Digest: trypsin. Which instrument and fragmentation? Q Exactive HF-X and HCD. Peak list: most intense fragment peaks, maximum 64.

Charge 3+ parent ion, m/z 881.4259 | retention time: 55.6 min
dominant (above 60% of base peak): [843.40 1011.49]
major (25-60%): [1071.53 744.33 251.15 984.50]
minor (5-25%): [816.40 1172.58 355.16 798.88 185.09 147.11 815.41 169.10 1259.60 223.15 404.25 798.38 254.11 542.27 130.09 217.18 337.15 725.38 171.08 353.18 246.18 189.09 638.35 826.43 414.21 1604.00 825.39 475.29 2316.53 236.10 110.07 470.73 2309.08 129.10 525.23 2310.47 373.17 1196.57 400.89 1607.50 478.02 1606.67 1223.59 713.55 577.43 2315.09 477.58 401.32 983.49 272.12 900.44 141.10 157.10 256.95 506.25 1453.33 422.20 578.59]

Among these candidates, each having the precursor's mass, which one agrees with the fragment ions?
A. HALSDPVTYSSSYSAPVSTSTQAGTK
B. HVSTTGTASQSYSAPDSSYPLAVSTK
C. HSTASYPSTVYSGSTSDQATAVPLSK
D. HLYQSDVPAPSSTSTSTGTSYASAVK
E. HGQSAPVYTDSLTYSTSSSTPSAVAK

D, sequence HLYQSDVPAPSSTSTSTGTSYASAVK. b and y ions that find a matching peak: 2 for A, 1 for B, 2 for C, 23 for D and 3 for E.

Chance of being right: 99%
Fragment matches:
| m/z | ion |
|---|---|
| 147.11 | y1 |
| 246.18 | y2 |
| 404.25 | y4 |
| 475.29 | y5 |
| 638.35 | y6 |
| 725.38 | y7 |
| 826.43 | y8 |
| 984.50 | y10 |
| 1071.53 | y11 |
| 1172.58 | y12 |
| 1259.60 | y13 |
| 816.40 | y17^2 |
| 900.44 | y19^2 |
| 1196.57 | y24^2 |
| 251.15 | b2 |
| 414.21 | b3 |
| 542.27 | b4 |
| 744.33 | b6 |
| 843.40 | b7 |
| 422.20 | b7^2 |
| 470.73 | b8^2 |
| 1011.49 | b9 |
| 506.25 | b9^2 |
| 129.10 | y1-H2O |
| 130.09 | y1-NH3 |
| 825.39 | b7-H2O |
| 223.15 | a2 |
| 815.41 | a7 |
| 983.49 | a9 |
| 141.10 | internal PA-CO |
| 157.10 | internal PS-CO |
| 169.10 | internal PA |
| 171.08 | internal ST-H2O |
| 185.09 | internal PS |
| 189.09 | internal ST |
| 254.11 | internal PSS-H2O |
| 272.12 | internal PSS |
| 353.18 | internal PAPS |
| 373.17 | internal PSST |
| 110.07 | imm H |